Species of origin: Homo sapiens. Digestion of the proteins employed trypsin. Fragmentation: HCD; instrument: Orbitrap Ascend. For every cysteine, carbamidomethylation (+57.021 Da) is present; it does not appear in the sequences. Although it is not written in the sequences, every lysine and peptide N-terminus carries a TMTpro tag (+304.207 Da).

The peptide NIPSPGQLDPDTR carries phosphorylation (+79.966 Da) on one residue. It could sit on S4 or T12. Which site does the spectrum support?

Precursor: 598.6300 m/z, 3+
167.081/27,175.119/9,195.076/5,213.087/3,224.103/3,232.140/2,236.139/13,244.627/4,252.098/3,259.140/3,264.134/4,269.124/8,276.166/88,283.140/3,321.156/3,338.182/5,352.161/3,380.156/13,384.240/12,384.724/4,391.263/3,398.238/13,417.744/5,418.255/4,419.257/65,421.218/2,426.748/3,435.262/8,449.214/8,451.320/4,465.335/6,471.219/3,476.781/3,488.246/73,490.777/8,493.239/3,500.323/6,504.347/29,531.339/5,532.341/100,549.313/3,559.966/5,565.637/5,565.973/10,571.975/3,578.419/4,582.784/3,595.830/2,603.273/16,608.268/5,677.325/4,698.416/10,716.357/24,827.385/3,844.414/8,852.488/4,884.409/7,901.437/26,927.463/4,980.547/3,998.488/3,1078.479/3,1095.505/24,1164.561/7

Putting the modification on S4 matches y2 at 276.166, y4 at 488.246 and y8 at 901.437; putting it on T12 does not. The position is S4, as in NIPS(+79.97)PGQLDPDTR.

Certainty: 99%
What each peak is:
- 175.119: y1
- 213.087: int DP
- 244.627: y4^2
- 259.140: y2-NH3
- 276.166: y2
- 283.140: int PGQ
- 391.263: a1
- 419.257: b1
- 471.219: y4-NH3
- 488.246: y4
- 504.347: a2
- 532.341: b2
- 565.973: precursor-H3PO4^3
- 582.784: y11-H3PO4^2
- 603.273: y5
- 698.416: b4-H3PO4
- 716.357: y6
- 827.385: y7-NH3
- 844.414: y7
- 852.488: b6-H3PO4
- 884.409: y8-NH3
- 901.437: y8
- 980.547: b7-H3PO4
- 998.488: y9
- 1164.561: y11-H3PO4